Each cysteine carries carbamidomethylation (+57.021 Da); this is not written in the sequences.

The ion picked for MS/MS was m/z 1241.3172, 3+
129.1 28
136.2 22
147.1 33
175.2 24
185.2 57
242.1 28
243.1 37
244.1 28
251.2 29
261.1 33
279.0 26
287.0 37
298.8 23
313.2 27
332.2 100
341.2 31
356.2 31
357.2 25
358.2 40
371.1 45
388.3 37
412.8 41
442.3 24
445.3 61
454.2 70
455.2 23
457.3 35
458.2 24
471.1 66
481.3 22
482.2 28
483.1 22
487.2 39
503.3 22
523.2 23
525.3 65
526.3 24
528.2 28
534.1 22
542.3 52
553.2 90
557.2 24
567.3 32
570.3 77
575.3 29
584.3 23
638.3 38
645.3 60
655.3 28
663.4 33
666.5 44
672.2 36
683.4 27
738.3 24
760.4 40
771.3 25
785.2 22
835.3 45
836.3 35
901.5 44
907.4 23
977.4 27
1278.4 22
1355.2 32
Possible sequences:
  LVDNGAIAFIPAPFLHAVRDELVCSQENGTVQIK [good]
Calculated mass: 3720.9298 Da
Error: +0.0 ppm
Matched intensity: 24%
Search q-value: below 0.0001
Order not fixed by the main ion series: L1-N4, G5-A6, A8-F9, P11-E21, L22-N28, G29-T30, Q32-I33
Matched peaks: {"b6": 570.3, "y6": 645.3, "a2": 185.2, "b9": 901.5, "y4": 487.2, "y3": 388.3, "y1": 147.1, "y24++": 1355.2, "y1-H2O": 129.1, "b5-NH3": 482.2, "y2-H2O": 242.1, "b7": 683.4, "b4": 442.3, "y13++": 738.3, "b5-H2O": 481.3}

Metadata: Derived from Salmonella phage SPN3US. Experimental condition: material: cells; medium: M9CA medium with glucose. Digestion protease: trypsin. The experiment used Orbitrap Fusion Lumos as its mass spectrometer. Fragment masses are of low resolution, good to about 0.5 m/z.